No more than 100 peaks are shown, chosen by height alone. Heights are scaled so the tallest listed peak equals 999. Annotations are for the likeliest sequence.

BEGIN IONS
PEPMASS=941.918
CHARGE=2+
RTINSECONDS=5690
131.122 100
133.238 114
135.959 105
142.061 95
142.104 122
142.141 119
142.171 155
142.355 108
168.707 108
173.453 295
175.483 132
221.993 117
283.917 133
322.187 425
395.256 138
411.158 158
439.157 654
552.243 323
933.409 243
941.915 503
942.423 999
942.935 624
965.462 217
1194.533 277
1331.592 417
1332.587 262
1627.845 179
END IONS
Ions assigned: y2 +FR (322.187), y8 (965.462), y10 +ND (1194.533), y11 +H (1331.592), b4 (439.157), b5 +L (552.243), a4 (411.158), precursor-NH3++ (933.409), precursor++ (941.915), precursor++ iso1 (942.423), y11 iso1 (1332.587)
Suggested sequence: (+42.01)-SGDHLHNDSQIEADFR
Conf.: fairly confident, 90%
Formula: C78H115N25O30; Calculated monoisotopic mass: 1881.8242 Da; Cleavages seen: 5 of 15; Precursor neutral mass: 1881.821 Da; Residues whose order the peaks leave open: S1-H4, N7-D8, S9-D14, F15-R16

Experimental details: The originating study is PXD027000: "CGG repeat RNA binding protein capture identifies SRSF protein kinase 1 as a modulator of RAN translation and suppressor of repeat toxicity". This sample is of Homo sapiens origin. The digest was prepared with trypsin. Instrument = Orbitrap Fusion; fragmentation = HCD.